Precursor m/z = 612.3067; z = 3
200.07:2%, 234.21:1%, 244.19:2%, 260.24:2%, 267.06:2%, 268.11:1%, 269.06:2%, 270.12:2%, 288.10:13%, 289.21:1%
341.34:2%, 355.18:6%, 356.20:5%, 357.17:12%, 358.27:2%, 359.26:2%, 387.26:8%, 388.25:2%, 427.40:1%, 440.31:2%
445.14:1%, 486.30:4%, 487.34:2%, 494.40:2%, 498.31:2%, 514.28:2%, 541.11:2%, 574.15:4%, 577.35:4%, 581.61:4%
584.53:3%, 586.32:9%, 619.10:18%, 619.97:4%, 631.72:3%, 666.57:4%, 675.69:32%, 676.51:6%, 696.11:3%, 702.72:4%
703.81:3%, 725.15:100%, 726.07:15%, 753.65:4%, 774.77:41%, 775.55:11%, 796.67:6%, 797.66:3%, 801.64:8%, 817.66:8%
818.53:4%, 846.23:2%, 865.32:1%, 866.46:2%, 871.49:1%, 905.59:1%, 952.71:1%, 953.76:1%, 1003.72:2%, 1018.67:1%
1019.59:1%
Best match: DD(cam)VVLPALHFHQGDSK
Estimated probability: 0.25
Lower-ranked matches: (cam)-DDVVLPALHFHQGDSK (0.25); D(cam)DVVLPALHFHQGDSK (0.25)
Too few site-determining ions to place the modification firmly.
Precursor neutral mass: 1833.898 Da
Interpreted peaks, assuming the first:
  288.10 b2
  357.17 y9+++
  387.26 b3
  388.25 b3 isotope
  486.30 b4
  487.34 b4 isotope
  619.10 y11++
  675.69 y12++
  725.15 y13++
  774.77 y14++
  801.64 b14++

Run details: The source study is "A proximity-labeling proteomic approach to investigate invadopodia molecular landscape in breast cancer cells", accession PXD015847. The sample analysed here came from Homo sapiens. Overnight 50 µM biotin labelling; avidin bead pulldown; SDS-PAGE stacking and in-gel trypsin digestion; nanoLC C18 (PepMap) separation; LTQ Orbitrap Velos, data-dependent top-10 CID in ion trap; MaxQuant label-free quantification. The sample: strain: MDA-MB-231; material: cells; extract: avidin pulldown of biotinylated proteins. The digest was prepared with trypsin. The instrument in this experiment was LTQ Orbitrap Velos. Expect fragment mass errors of up to 0.5 m/z.